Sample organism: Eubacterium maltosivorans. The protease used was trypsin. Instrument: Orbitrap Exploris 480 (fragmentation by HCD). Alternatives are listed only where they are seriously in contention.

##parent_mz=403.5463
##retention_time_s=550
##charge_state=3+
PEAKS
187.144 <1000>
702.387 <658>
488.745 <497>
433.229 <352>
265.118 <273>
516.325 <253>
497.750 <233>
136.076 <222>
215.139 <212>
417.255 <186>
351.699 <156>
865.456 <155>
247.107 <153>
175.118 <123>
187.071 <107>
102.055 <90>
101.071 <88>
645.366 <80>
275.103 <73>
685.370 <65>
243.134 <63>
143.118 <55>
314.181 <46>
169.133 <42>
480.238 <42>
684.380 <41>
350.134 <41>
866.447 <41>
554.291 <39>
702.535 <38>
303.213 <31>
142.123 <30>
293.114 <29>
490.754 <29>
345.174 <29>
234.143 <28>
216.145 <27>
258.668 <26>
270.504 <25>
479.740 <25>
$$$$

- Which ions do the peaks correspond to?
  175.118 = y1 +R | 303.213 = y2 +K | 417.255 = y3 +N | 516.325 = y4 +V | 258.668 = y4(2+) | 645.366 = y5 +E | 702.387 = y6 +G | 351.699 = y6(2+) | 865.456 = y7 +Y | 433.229 = y7(2+) | 497.750 = y8(2+) +E | 554.291 = y9(2+) +L | 215.139 = b2 +TL | 314.181 = y5-H2O(2+) | 684.380 = y6-H2O | 488.745 = y8-H2O(2+) | 187.144 = a2 | 187.071 = int(GE) | 243.134 = int(LE) | 265.118 = int(EY-CO) | 275.103 = int(EY-H2O) | 293.114 = int(EY) | 350.134 = int(EYG) | 102.055 = Imm-E | 136.076 = Imm-Y

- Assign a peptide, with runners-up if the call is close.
  1) TLEYGEVNKR, near certain, 99%

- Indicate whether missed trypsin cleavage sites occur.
  Missed cleavages: 1; C-terminal to K9.

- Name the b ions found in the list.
  b2.

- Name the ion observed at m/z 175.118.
  The ion y1 gives the peak at m/z 175.118; it corresponds to the last residue (R), charge 1+.